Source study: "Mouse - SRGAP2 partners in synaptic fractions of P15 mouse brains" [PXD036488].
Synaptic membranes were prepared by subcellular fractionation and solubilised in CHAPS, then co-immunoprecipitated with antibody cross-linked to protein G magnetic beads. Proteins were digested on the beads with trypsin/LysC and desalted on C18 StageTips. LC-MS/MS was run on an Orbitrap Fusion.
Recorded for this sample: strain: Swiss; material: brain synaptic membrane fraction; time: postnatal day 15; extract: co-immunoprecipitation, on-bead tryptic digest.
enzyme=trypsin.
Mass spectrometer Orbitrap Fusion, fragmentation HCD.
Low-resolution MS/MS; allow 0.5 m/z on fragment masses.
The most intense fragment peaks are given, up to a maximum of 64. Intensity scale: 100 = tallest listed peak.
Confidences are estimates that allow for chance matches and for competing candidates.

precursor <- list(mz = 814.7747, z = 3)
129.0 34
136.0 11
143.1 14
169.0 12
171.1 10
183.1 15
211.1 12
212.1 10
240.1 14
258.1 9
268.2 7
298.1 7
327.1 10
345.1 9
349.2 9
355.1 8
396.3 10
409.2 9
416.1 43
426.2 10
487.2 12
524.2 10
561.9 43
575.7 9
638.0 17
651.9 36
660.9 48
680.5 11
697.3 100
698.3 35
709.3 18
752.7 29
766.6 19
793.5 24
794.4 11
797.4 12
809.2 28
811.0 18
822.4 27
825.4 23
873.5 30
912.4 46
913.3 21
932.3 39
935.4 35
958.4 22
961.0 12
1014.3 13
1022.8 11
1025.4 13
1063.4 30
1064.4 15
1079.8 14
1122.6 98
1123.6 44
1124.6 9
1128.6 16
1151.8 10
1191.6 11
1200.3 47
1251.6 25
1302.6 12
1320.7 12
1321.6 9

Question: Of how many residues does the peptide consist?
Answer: Residues: 23.

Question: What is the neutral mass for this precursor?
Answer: Mass (neutral) 2441.302 Da, computed as (m/z − 1.00728) × 3.

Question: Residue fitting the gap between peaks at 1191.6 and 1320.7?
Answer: It works out to 129.1, which fits glutamate (E) (residue mass 129.0).

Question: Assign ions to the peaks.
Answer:
143.1 → a2+
171.1 → b2+
240.1 → b3-H2O+
258.1 → b3+
349.2 → y7++
355.1 → b7++
416.1 → y4+
487.2 → y5+
524.2 → b5+
561.9 → y11++
660.9 → b12++
697.3 → y7+
698.3 → y7+ iso1
709.3 → b7+ or b13++
811.0 → y15++
822.4 → b8+
825.4 → y8+
873.5 → b16++
912.4 → y9+
913.3 → y9+ iso1
935.4 → b9+
1014.3 → b19++
1025.4 → y10+
1063.4 → b10+
1064.4 → b10+ iso1
1122.6 → y11+
1123.6 → y11+ iso1
1191.6 → b11+
1251.6 → y12+
1302.6 → b12-H2O+
1320.7 → b12+
1321.6 → b12+ iso1

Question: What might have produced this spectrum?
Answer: GLSEHNALLQKEPLSQPLAPGSR
Probability correct: 0.99

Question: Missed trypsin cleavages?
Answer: 1 altogether: after K11.

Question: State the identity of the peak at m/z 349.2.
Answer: For m/z 349.2, the assignment is y7++: the last 7 residues (PLAPGSR), charge 2+.

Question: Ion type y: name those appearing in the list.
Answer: y4, y5, y7, y8, y9, y10, y11, y12 and y15.

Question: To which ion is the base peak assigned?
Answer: m/z 697.3 is assigned as y7+, that is, the last 7 residues (PLAPGSR), charge 1+.